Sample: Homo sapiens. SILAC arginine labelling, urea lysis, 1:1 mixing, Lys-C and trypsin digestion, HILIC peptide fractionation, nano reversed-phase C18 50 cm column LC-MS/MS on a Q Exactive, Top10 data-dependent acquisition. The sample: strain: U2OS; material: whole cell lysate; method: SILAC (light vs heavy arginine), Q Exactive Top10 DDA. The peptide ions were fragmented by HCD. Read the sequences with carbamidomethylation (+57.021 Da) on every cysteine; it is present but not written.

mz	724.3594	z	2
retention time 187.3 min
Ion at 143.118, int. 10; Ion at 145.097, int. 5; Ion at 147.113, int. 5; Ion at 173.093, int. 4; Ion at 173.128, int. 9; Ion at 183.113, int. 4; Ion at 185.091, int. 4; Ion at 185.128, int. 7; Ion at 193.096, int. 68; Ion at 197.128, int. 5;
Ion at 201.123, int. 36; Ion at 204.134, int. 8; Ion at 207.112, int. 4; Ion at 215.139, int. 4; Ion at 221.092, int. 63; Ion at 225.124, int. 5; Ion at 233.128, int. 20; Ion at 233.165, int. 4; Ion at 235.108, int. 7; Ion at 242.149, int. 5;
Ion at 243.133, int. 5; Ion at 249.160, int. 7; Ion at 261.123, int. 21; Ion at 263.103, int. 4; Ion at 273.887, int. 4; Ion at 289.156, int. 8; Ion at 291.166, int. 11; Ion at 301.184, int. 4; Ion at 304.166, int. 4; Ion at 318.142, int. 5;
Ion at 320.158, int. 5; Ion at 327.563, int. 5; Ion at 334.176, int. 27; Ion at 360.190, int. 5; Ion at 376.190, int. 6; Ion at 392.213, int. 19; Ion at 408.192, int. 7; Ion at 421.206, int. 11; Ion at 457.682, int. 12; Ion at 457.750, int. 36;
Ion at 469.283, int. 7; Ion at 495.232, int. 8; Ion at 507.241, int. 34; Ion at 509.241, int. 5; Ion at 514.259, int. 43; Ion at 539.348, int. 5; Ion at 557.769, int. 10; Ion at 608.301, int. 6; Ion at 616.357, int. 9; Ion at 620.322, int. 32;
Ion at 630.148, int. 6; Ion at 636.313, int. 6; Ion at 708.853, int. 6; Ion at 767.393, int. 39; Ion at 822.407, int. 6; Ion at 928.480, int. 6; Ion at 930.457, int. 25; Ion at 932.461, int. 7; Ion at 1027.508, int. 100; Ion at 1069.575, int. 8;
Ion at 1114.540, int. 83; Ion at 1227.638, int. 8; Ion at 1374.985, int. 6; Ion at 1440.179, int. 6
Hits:
1. GYISPYFIN[Deamidated]TSKG | very strong, 99%
Formula: C68H98N14O21
Theoretical neutral mass: 1446.7031 Da
Matched intensity: 71%
Backbone bonds with an ion: 10 of 12
Precursor neutral mass: 1446.704 Da
Fragment annotation:
* 1027.508 = y(9)
* 1114.540 = y(10)
* 193.096 = a(2)
* 221.092 = b(2)
* 514.259 = y(9)^2+
* 767.393 = y(7)
* 201.123 = internal-IS
* 507.241 = y(5)
* 620.322 = y(6)
* 334.176 = b(3)
* 930.457 = y(8)
* 261.123 = internal-PY
* 233.128 = internal-PY-CO
* 392.213 = y(4)
* 291.166 = y(3)
* 421.206 = b(4)
* 557.769 = y(10)^2+
* 173.128 = internal-IS-CO
* 204.134 = y(2)
* 408.192 = internal-PYF
* 183.113 = internal-IS-H2O
* 185.091 = internal-SP